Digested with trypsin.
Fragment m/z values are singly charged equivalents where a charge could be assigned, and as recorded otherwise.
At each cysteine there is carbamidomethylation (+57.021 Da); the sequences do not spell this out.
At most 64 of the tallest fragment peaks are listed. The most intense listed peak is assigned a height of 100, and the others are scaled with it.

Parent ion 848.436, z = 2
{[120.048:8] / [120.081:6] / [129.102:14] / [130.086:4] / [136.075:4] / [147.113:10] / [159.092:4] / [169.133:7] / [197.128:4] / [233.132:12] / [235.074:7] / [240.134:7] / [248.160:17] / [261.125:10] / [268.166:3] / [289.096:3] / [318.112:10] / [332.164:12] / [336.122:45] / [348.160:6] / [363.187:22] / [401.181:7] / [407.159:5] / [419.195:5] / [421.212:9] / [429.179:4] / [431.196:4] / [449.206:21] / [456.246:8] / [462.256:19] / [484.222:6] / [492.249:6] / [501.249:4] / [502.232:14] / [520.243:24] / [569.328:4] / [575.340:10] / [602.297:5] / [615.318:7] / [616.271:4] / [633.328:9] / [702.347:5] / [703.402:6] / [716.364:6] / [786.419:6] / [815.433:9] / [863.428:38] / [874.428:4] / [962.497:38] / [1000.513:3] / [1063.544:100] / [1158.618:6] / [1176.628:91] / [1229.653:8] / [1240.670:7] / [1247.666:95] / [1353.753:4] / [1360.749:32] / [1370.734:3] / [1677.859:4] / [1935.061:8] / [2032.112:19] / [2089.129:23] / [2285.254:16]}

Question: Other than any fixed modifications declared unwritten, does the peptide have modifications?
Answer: Yes. Mods: oxidation on M3.

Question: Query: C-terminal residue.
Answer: K = lysine.

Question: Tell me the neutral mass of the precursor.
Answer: It comes to 1694.857 Da, via (m/z − 1.00728) × 2.

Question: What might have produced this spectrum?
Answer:
#1 TSM(+15.99)IALTVCQIVDTK, confident, 99%

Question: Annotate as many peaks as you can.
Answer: 1063.54 is y9; 1247.67 is y11; 1176.63 is y10; 336.12 is b3; 863.43 is y7; 962.50 is y8; 1360.75 is y12; 520.24 is b5; 363.19 is y3; 449.21 is b4; 462.26 is y4; 248.16 is y2; 129.10 is y1-H2O; 502.23 is b5-H2O; 233.13 is int(M(+15.99)I-CO); 332.16 is int(M(+15.99)IA); 261.13 is int(M(+15.99)I); 318.11 is b3-H2O; 147.11 is y1; 575.34 is y5; 421.21 is a4; 815.43 is b8-H2O; 633.33 is b6; 1229.65 is y11-H2O; 456.25 is b5-CH4SO; 615.32 is b6-H2O; 235.07 is int(SM(+15.99)); 716.36 is b7-H2O; 492.25 is a5; 1158.62 is y10-H2O; 703.40 is y6; 348.16 is int(SM(+15.99)I); 419.20 is int(SM(+15.99)IA); 569.33 is b6-CH4SO; 130.09 is y1-NH3; 501.25 is int(VCQI); 431.20 is b4-H2O; 289.10 is int(CQ)

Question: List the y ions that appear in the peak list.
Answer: y1, y2, y3, y4, y5, y6, y7, y8, y9, y10, y11 and y12.

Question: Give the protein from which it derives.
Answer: RNA helicase (LOC104214871, A0A1U7VDB3, Nicotiana sylvestris), residues 87 to 101; the same sequence is also encoded elsewhere (other genes: 1).

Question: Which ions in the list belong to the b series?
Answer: b3, b4, b5 and b6.